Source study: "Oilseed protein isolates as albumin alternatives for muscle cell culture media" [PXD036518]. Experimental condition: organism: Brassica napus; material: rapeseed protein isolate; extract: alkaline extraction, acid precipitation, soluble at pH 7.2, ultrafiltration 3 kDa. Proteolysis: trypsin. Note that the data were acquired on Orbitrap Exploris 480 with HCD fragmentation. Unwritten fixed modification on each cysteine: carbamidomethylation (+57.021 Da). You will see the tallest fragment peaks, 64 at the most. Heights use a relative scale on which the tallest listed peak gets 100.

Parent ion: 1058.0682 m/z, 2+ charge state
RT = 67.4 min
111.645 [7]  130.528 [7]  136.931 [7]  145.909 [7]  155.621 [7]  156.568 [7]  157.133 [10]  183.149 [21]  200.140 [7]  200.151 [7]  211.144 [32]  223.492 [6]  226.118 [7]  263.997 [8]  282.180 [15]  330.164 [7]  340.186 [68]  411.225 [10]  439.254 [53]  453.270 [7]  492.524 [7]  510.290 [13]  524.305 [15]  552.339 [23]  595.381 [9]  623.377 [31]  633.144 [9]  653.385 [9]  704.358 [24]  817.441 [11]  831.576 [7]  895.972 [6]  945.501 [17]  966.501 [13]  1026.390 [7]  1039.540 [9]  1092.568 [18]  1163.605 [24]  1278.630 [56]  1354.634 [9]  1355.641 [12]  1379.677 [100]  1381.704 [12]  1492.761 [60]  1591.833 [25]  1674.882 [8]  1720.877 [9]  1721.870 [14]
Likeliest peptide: ALPLEVITN[Deamidated]AFQISLEEAR - tentative, 50% / ALPLEVLTN[Deamidated]AFQISLEEAR - tentative, 50%
Mass alone cannot separate the I and L versions.
Precursor neutral mass: 2114.122 Da
Peak labels (first sequence): 157.13 (a2); 183.15 (internal LP-CO); 211.14 (internal LP); 282.18 (b3); 330.16 (internal ITN[Deamidated]); 340.19 (internal PLE); 439.25 (internal PLEV); 453.27 (internal LPLE); 524.31 (b5); 552.34 (internal PLEVI); 595.38 (a6); 623.38 (b6); 653.39 (internal PLEVIT); 704.36 (y6); 817.44 (y7); 945.50 (y8); 1092.57 (y9); 1163.61 (y10); 1278.63 (y11); 1379.68 (y12); 1492.76 (y13); 1591.83 (y14); 1720.88 (y15); 1721.87 (y15 13C)